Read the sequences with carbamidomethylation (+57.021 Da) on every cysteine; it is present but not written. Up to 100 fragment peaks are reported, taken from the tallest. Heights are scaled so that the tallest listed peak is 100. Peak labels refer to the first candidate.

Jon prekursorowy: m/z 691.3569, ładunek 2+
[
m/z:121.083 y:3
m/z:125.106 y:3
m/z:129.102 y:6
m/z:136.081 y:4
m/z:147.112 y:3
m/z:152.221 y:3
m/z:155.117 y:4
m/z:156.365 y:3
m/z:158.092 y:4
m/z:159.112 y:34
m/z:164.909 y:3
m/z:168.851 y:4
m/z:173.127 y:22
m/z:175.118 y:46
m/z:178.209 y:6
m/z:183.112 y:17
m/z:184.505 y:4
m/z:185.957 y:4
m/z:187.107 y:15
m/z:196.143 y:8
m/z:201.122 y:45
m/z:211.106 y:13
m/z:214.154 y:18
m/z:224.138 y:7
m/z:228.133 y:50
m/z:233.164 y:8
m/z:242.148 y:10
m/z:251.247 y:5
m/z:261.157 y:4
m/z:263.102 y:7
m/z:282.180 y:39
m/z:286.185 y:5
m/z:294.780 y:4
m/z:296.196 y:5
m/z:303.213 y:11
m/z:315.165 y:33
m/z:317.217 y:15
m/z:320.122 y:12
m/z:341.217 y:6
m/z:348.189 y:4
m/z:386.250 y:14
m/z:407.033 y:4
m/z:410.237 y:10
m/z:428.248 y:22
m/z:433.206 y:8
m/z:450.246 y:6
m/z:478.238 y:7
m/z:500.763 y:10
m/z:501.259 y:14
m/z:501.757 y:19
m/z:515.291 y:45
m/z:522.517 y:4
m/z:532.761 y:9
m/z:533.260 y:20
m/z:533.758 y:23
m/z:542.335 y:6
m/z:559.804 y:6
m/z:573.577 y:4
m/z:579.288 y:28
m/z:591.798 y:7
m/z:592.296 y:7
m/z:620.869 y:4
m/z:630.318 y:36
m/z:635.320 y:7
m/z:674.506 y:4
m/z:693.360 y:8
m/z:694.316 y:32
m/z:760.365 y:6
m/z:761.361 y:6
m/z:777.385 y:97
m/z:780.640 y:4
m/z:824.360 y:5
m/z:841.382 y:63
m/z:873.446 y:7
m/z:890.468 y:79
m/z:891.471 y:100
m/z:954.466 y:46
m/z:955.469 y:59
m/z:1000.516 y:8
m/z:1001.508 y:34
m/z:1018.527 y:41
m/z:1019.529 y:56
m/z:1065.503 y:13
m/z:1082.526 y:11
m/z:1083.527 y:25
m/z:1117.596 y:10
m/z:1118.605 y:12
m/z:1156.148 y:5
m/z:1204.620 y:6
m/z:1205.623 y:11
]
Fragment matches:
175.118 y1
303.213 y2
450.246 y3
579.288 y4
694.316 y5
841.382 y6
954.466 y7
1082.526 y8
201.122 b2
428.248 b4
158.092 y1-NH3
286.185 y2-NH3
386.250 y3-CH4SO
515.291 y4-CH4SO
630.318 y5-CH4SO
777.385 y6-CH4SO
824.360 y6-NH3
890.468 y7-CH4SO
1018.527 y8-CH4SO
1065.503 y8-NH3
532.761 y8-H2O++
1117.596 y9-CH4SO
1204.620 y10-CH4SO
183.112 b2-H2O
282.180 b3-H2O
410.237 b4-H2O
173.127 a2
315.165 internal SVQ
341.217 internal VQL
1118.605 y9-CH4SO iso1
Candidate peptides: {"LSVQLFDEM[+15.9949]KR": "99%"}
PTMs: oxidation on M9 | Elemental formula: C60H100N16O19S | Calculated monoisotopic mass: 1380.7071 Da | Share of listed intensity explained: 52% | Bonds covered: 9 of 10 | From protein: acetyl-CoA C-acyltransferase (Fjoh_4755, A5FAL9) | Stretches of unproven order: L1-S2

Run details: Taxon: Flavobacterium johnsoniae UW101. Recorded for this sample: strain: UW101; material: soluble fraction; extract: SDS-PAGE gel bands, trypsin digest. Enzyme: trypsin. Spectra were acquired on Orbitrap Fusion Lumos.